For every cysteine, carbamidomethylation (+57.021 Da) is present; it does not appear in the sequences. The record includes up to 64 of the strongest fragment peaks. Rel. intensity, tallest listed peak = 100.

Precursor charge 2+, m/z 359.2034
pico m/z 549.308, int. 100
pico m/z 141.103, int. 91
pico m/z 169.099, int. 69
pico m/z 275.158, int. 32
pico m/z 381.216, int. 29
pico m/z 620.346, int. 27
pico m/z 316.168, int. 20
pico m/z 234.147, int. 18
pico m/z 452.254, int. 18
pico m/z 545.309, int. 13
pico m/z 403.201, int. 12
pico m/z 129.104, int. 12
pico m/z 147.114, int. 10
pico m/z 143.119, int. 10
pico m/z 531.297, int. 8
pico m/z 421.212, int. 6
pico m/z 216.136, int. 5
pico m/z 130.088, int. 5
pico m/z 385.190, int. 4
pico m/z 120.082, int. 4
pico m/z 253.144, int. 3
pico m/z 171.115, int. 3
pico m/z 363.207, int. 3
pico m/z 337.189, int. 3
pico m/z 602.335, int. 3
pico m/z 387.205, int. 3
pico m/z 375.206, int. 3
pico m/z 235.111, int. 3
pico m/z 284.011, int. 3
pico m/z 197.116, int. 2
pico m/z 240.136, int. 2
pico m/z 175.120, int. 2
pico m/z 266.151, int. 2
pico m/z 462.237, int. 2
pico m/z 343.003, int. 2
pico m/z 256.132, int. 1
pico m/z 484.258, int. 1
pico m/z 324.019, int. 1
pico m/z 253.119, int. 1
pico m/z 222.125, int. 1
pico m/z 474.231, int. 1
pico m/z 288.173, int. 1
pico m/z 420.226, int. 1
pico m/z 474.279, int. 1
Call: PAPAFSK - very high, 99%
PTMs: none | Elemental formula: C34H52N8O9 | Precursor mass error: +9.1 ppm | Matched intensity: 88% | Taxon: Homo sapiens | Measured neutral mass: 716.392 Da
Peak annotations: Imm-F 120.082, y_1-H2O 129.104, y_1-NH3 130.088, a_2 141.103, y_1 147.114, b_2 169.099, y_2-H2O 216.136, y_2 234.147, internal-FS 235.111, internal-APA 240.136, b_3 266.151, y_5 2+ 275.158, internal-PAF 316.168, b_4 337.189, y_3-H2O 363.207, y_3 381.216, internal-APAF 387.205, internal-PAFS 403.201, y_4 452.254, b_5 484.258, y_5-H2O 531.297, y_5 549.308, y_6-H2O 602.335, y_6 620.346

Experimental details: Sample: Homo sapiens. Method used for fragmentation: HCD.